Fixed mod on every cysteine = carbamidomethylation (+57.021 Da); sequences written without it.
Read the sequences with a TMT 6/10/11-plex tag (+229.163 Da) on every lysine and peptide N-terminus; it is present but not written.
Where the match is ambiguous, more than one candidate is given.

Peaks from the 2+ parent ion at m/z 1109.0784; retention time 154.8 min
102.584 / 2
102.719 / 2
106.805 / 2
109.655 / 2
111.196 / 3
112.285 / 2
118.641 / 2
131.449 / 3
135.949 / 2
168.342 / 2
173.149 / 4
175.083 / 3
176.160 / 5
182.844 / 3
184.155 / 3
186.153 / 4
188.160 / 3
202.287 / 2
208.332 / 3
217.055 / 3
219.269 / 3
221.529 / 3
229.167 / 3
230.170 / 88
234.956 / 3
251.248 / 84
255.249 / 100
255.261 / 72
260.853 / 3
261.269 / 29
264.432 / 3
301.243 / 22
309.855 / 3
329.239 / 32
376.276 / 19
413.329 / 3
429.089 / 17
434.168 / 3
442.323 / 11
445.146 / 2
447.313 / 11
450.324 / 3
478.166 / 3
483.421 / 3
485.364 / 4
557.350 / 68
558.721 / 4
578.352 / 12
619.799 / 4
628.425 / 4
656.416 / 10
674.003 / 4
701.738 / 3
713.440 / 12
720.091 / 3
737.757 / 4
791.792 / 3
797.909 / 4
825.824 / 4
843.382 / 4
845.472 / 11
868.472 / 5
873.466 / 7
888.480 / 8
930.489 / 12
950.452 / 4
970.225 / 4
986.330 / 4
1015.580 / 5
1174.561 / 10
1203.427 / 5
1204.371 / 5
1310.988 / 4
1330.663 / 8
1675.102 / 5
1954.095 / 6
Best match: VLDVGCGIGGGDFYMAK, 99%
PTMs: only the fixed ones
Elemental formula: C93[13C]8H159N21[15N]2O28S2
Monoisotopic mass: 2216.1375 Da
Share of listed intensity explained: 40%
Peak labels: 230.17 cleaved tag; 301.24 a1; 329.24 b1; 376.28 y1; 442.32 b2; 447.31 y2; 557.35 b3; 578.35 y3; 628.43 a4; 656.42 b4; 713.44 b5; 845.47 a6; 873.47 b6; 888.48 y5; 930.49 b7

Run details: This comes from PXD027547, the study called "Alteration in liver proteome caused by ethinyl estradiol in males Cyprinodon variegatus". In terms of species, the sample is from Cyprinodon variegatus. Sample details: run type: fraction series; material: liver; sex: male; TMT mix: 5 ethinyl estradiol 100 ng/L pools and 5 solvent control (DMSO) pools; time: 7 days exposure. Protein cleavage by trypsin. The instrument in this experiment was LTQ Orbitrap Elite.